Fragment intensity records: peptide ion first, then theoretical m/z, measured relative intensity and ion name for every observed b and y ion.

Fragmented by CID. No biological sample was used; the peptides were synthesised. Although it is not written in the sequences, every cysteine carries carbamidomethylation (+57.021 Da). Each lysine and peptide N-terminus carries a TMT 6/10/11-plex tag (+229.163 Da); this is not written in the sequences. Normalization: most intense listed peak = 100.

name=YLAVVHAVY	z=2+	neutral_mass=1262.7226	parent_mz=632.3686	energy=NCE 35
456.779 [45%] (b6(2+))
489.246 [3%] (y4)
492.297 [100%] (b7(2+))
506.318 [2%] (b2)
541.832 [77%] (b8(2+))
577.355 [1%] (b3)
588.314 [1%] (y5)
676.423 [6%] (b4)
775.492 [20%] (b5)
912.550 [2%] (b6)
$$$$

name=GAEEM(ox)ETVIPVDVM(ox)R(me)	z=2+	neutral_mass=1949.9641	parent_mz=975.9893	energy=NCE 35
336.170 [1%] (y2)
358.229 [5%] (b2)
435.238 [26%] (y3)
487.271 [15%] (b3)
530.297 [1%] (y9(2+))
550.265 [3%] (y4)
616.314 [22%] (b4)
649.334 [1%] (y5)
732.857 [1%] (y12(2+))
746.387 [61%] (y6)
763.349 [4%] (b5)
832.897 [2%] (y14(2+))
859.471 [24%] (y7)
892.392 [16%] (b6)
958.539 [19%] (y8)
993.440 [8%] (b7)
1059.587 [13%] (y9)
1092.508 [34%] (b8)
1188.629 [7%] (y10)
1205.592 [100%] (b9)
1302.645 [1%] (b10)
1335.665 [7%] (y11)
1401.713 [8%] (b11)
1464.707 [5%] (y12)
1516.740 [37%] (b12)
1593.750 [3%] (y13)
1615.809 [2%] (b13)
1664.787 [2%] (y14)
1762.844 [3%] (b14)
$$$$

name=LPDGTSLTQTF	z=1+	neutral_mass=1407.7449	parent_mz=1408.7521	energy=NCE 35
440.307 [1%] (b2)
496.240 [1%] (y4)
555.334 [83%] (b3)
609.324 [1%] (y5)
612.355 [4%] (b4)
713.403 [13%] (b5)
800.435 [29%] (b6)
854.425 [2%] (y8)
913.519 [33%] (b7)
1014.567 [31%] (b8)
1066.505 [100%] (y10)
1142.625 [59%] (b9)
1243.673 [47%] (b10)
$$$$

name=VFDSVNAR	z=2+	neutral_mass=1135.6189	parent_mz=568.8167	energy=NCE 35
175.119 [5%] (y1)
230.137 [14%] (y4(2+))
246.156 [2%] (y2)
329.239 [11%] (b1)
360.199 [1%] (y3)
459.267 [2%] (y4)
476.307 [6%] (b2)
546.299 [100%] (y5)
591.334 [87%] (b3)
661.326 [5%] (y6)
678.366 [9%] (b4)
777.434 [12%] (b5)
808.395 [24%] (y7)
891.477 [13%] (b6)
962.514 [12%] (b7)
$$$$

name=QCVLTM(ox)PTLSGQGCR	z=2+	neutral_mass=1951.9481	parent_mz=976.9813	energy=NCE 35
518.259 [50%] (b2)
617.328 [100%] (b3)
730.412 [100%] (b4)
831.460 [100%] (b5)
$$$$

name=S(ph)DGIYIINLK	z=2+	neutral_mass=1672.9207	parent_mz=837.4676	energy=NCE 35
376.276 [55%] (y1)
397.169 [11%] (b1)
415.289 [6%] (y5(2+))
489.360 [39%] (y2)
496.821 [1%] (y6(2+))
512.195 [42%] (b2)
553.363 [2%] (y7(2+))
569.217 [9%] (b3)
603.403 [74%] (y3)
639.387 [7%] (y9(2+))
682.301 [52%] (b4)
716.487 [65%] (y4)
829.571 [18%] (y5)
845.364 [15%] (b5)
958.448 [36%] (b6)
992.634 [89%] (y6)
1071.532 [28%] (b7)
1105.718 [11%] (y7)
1162.740 [100%] (y8)
1185.575 [14%] (b8)
1277.767 [20%] (y9)
1298.660 [18%] (b9)
$$$$

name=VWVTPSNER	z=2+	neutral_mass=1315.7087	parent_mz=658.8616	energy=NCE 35
301.648 [24%] (y5(2+))
304.162 [2%] (y2)
329.239 [45%] (b1)
401.706 [3%] (y7(2+))
418.204 [1%] (y3)
505.237 [1%] (y4)
515.318 [33%] (b2)
602.289 [25%] (y5)
614.386 [34%] (b3)
703.337 [30%] (y6)
715.434 [49%] (b4)
802.405 [33%] (y7)
899.519 [5%] (b6)
988.485 [100%] (y8)
1013.562 [5%] (b7)
1142.604 [24%] (b8)
$$$$

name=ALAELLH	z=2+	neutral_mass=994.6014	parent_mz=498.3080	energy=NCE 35
156.077 [44%] (y1)
269.161 [13%] (y2)
301.207 [2%] (b1)
382.245 [7%] (y3)
414.291 [3%] (b2)
485.328 [4%] (b3)
614.371 [36%] (b4)
695.409 [1%] (y6)
727.455 [77%] (b5)
840.539 [100%] (b6)
$$$$

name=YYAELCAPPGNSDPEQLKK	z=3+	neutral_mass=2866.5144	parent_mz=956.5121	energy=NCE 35
376.276 [4%] (y1)
393.234 [2%] (b1)
487.842 [4%] (y4(2+))
552.363 [1%] (y5(2+))
556.297 [3%] (b2)
600.889 [100%] (y6(2+))
627.334 [3%] (b3)
658.403 [1%] (y7(2+))
701.919 [2%] (y8(2+))
733.534 [2%] (y2)
756.377 [9%] (b4)
758.940 [1%] (y9(2+))
787.451 [3%] (y10(2+))
835.978 [4%] (y11(2+))
846.618 [2%] (y3)
869.461 [8%] (b5)
884.504 [53%] (y12(2+))
920.022 [5%] (y13(2+))
974.676 [2%] (y4)
1000.038 [5%] (y14(2+))
1029.491 [9%] (b6)
1056.580 [6%] (y15(2+))
1100.528 [22%] (b7)
1121.101 [3%] (y16(2+))
1156.620 [3%] (y17(2+))
1200.772 [9%] (y6)
1238.151 [5%] (y18(2+))
1246.630 [4%] (b18(2+))
1667.757 [14%] (b13)
1670.948 [3%] (y11)
1768.000 [1%] (y12)
$$$$